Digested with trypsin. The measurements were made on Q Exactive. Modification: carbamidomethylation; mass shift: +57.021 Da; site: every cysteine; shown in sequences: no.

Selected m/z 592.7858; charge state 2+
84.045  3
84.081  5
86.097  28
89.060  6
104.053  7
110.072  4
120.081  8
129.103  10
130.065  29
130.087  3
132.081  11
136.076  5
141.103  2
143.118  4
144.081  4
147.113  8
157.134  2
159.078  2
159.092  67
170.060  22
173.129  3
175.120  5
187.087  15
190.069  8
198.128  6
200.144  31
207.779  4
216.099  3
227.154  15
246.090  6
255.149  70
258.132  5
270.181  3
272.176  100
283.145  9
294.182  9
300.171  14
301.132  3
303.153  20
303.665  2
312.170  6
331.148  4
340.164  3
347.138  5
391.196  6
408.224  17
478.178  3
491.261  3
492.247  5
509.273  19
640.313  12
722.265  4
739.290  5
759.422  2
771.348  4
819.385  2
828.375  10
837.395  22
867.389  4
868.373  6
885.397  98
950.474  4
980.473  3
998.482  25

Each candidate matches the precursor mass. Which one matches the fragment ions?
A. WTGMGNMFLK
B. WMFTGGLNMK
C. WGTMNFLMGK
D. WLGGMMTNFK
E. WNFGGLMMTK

D, WLGGMMTNFK. Matched fragment ions of the b and y series: 2 for A, 2 for B, 2 for C, 10 for D and 4 for E.

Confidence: 99%
Ions assigned: [(84.081, "Imm-K-NH3"), (86.097, "Imm-L/I"), (104.053, "Imm-M"), (120.081, "Imm-F"), (129.103, "y1-H2O"), (130.087, "y1-NH3"), (147.113, "y1"), (159.092, "Imm-W"), (216.099, "int TN"), (246.090, "int GGM"), (272.176, "a2"), (294.182, "y2"), (300.171, "b2"), (347.138, "int MTN"), (391.196, "y3-NH3"), (408.224, "y3"), (478.178, "int MMTN"), (491.261, "y4-H2O"), (492.247, "y4-NH3"), (509.273, "y4"), (640.313, "y5"), (771.348, "y6"), (828.375, "y7"), (867.389, "y8-H2O"), (868.373, "y8-NH3"), (885.397, "y8"), (980.473, "y9-H2O"), (998.482, "y9")]